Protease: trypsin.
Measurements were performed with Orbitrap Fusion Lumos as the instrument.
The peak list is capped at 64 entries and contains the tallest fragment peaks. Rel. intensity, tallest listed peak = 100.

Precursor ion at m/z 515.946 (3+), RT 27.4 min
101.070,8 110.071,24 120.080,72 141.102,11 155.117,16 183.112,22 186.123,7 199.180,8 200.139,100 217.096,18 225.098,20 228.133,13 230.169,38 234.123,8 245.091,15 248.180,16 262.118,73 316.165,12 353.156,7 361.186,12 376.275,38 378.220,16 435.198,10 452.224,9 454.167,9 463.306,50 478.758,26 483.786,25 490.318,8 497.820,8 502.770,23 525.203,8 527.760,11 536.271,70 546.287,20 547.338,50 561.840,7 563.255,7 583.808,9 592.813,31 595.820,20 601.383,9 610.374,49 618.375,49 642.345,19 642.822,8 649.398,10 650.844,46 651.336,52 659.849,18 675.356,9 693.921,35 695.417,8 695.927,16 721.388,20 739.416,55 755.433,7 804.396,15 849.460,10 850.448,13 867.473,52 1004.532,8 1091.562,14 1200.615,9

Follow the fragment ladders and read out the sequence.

The precursor at m/z 515.946 with charge 3+ has a neutral mass of 1544.816 Da.

y ions: C-terminus first, starting mass water plus a proton (19.018):
y1 376.275: +357.257 = K(+229.16)
y2 463.306: +87.031 = S
y3 610.374: +147.068 = F
y4 739.416: +129.042 = E
y5 867.473: +128.057 = Q
y6 1004.532: +137.059 = H
y7 1091.562: +87.030 = S
Remainder from the last y ion to MH+: 454.26 = unidentified residues

What the steps support is [454.26]SHQEFSK(tmt); they leave the rest open.

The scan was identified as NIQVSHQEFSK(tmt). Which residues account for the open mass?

454.26 = NIQV (calculated 454.254)
Peptide mass: 1544.815 Da (calculated).

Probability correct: 0.99
Interpreted peaks:
101.070: imm. Q
110.071: imm. H
120.080: imm. F
200.139: a(2)
225.098: internal SH
228.133: b(2)
230.169: tag ion
353.156: internal SHQ
376.275: y(1)
452.224: internal QVSH
463.306: y(2)
502.770: y(6)(2+)
546.287: y(7)(2+)
595.820: y(8)(2+)
610.374: y(3)
650.844: y(9)-H2O(2+)
651.336: y(9)-NH3(2+)
659.849: y(9)(2+)
739.416: y(4)
849.460: y(5)-H2O
850.448: y(5)-NH3
867.473: y(5)
1004.532: y(6)
1091.562: y(7)